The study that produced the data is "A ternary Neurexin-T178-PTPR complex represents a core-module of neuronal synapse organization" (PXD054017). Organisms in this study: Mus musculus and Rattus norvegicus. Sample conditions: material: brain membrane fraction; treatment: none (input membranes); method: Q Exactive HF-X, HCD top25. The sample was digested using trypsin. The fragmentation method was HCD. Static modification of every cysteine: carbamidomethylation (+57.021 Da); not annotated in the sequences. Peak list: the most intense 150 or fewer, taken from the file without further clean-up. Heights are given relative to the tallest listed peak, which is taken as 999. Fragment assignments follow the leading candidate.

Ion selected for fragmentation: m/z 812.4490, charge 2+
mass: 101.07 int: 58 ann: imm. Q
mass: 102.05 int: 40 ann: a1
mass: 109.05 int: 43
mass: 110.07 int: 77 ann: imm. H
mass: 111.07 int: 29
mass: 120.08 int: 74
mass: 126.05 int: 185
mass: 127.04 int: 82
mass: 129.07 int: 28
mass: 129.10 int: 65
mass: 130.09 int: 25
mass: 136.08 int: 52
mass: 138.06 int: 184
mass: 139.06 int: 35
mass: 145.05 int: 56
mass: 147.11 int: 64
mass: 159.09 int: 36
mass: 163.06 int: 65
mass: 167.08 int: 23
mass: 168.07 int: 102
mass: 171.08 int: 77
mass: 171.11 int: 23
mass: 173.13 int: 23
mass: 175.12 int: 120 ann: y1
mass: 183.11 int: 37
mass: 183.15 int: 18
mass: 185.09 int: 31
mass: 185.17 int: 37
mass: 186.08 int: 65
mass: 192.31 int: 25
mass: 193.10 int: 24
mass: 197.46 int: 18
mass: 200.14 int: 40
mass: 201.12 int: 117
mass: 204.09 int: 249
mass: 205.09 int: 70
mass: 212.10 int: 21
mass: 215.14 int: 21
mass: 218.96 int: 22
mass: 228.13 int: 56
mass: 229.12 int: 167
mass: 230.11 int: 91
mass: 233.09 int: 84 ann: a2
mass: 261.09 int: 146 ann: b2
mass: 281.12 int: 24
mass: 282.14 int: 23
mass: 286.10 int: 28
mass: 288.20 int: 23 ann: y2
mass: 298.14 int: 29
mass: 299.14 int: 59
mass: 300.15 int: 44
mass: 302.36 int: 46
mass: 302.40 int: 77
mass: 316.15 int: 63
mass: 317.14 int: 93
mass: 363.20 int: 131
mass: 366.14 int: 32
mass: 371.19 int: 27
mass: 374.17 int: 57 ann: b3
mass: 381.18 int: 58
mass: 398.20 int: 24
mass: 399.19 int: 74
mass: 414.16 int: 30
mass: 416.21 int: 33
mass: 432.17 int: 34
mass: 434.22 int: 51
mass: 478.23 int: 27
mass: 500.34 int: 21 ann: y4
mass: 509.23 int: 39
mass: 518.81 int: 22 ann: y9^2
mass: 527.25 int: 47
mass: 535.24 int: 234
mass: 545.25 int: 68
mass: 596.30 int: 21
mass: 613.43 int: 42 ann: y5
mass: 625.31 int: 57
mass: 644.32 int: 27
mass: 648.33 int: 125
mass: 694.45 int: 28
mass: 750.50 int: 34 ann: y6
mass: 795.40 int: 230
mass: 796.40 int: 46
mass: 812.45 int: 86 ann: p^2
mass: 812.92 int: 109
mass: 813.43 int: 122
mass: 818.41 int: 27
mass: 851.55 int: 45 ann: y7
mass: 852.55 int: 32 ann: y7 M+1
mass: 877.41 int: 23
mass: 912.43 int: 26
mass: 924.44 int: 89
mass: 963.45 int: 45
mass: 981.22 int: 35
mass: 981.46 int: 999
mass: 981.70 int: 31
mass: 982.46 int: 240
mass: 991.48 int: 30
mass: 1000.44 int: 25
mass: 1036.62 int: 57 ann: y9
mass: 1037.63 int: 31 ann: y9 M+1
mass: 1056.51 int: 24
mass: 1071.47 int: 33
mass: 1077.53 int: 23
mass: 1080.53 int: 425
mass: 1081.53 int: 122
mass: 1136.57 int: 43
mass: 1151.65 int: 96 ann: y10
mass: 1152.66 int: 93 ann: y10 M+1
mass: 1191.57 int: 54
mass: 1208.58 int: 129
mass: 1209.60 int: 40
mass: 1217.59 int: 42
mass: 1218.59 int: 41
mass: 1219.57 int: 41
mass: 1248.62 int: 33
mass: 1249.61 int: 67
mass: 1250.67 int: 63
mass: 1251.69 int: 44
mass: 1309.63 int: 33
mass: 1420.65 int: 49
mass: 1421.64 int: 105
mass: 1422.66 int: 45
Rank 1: EMLVDGQTHLVLIR [probable, 90%]
Modified residues: none | Calculated monoisotopic mass: 1622.8814 Da | Mass error: +1.3 ppm | Explained intensity: 13% | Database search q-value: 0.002
Further peaks fit a co-eluting peptide: LDSTQVGEFLGDSTR, charge 2, m/z 812.89; its peaks: b2 229.12, b3 316.15, y3 363.20, y4 478.23, y5 535.24, b5 545.25, b6 644.32, y6 648.33, y7 795.40, y8 924.44, y9 981.46, y10 1080.53, y11 1208.58, y12 1309.63